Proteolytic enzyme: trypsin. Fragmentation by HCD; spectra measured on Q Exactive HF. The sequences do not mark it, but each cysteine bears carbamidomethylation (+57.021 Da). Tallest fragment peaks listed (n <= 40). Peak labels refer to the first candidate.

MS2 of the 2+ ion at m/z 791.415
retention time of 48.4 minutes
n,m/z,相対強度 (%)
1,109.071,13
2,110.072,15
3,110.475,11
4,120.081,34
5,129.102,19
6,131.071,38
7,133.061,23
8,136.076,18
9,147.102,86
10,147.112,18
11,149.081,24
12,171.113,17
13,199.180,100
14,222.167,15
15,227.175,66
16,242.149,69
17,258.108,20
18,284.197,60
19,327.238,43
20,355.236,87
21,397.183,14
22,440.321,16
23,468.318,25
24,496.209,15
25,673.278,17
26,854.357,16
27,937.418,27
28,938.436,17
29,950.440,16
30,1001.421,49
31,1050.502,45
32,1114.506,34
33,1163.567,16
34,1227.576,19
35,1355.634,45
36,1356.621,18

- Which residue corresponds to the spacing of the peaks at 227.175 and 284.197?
  Observed difference: 57.022. Matching residue: glycine (G). Residue mass: 57.021.

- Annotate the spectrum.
  m/z 147.112: y1+ +K
m/z 496.209: y4+ +M(ox)DS
m/z 854.357: y7+ +EQT
m/z 1001.421: y8+ +F
m/z 1114.506: y9+ +L
m/z 1227.576: y10+ +I
m/z 1355.634: y12+ +GA
m/z 227.175: b2+ +IL
m/z 284.197: b3+ +G
m/z 355.236: b4+ +A
m/z 468.318: b5+ +I
m/z 129.102: y1-H2O+
m/z 937.418: y8-CH4SO+
m/z 1050.502: y9-CH4SO+
m/z 199.180: a2+
m/z 327.238: a4+
m/z 440.321: a5+
m/z 171.113: int. LG
m/z 242.149: int. LGA
m/z 258.108: int. EQ
m/z 120.081: F immonium

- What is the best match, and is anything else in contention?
  ILGAILFEQTM(ox)DSK (prob. 0.99)